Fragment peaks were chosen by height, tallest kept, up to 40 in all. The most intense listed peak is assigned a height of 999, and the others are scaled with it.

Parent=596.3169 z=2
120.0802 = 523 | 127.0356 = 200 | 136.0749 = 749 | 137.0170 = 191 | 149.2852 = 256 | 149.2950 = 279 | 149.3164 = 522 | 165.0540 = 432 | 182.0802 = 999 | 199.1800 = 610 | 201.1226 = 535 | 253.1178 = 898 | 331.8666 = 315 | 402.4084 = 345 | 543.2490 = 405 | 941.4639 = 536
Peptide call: QADDLIIGLAY, probability 80%; other, probability 20%
Observed mass: 1190.619 Da
Matched peaks: 136.0749 (immonium Y); 182.0802 (y1); 253.1178 (y2); 543.2490 (b5)

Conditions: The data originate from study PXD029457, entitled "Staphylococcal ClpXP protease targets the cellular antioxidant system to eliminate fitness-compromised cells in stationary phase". The material is from Staphylococcus aureus. The peptides result from digestion with trypsin. Acquisition instrument: Orbitrap Fusion Lumos.